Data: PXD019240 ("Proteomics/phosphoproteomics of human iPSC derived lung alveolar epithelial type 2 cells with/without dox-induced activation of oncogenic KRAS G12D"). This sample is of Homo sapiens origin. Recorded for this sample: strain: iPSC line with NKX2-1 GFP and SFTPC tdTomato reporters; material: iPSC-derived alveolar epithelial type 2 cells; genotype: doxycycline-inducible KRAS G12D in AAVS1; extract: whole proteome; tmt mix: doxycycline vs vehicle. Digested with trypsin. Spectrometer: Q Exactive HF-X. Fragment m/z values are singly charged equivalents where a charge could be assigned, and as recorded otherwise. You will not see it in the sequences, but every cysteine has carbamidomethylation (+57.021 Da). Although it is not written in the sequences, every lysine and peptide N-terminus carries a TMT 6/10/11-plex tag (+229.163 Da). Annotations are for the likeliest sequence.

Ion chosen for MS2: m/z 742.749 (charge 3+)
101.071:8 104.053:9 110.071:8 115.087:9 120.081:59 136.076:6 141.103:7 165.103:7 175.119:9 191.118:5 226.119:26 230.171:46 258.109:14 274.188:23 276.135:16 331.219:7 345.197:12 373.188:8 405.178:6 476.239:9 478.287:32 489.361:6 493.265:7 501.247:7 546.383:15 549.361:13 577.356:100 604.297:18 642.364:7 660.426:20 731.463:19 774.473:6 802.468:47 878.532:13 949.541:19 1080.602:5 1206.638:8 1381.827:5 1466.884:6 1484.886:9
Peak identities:
ion	m/z
y2	489.361
y3	546.383
y4	660.426
y5	731.463
y6	878.532
b1	331.219
b2	478.287
b3	577.356
b5	802.468
b6	949.541
b8	1206.638
a3	549.361
a5	774.473
int(PQ)	226.119
int(QE)	258.109
int(QF)	276.135
int(PQF)	373.188
int(FQE)	405.178
int(PQFQ)	501.247
Q immonium	101.071
F immonium	120.081
intact tag	230.171
Best match: TFVPQFQEAAFANGKL (99%)
Modified residues: only the fixed ones
Chemical formula: C99[13C]8H162N22[15N]2O27
Calculated monoisotopic mass: 2225.2250 Da
Neutral mass: 2225.225 Da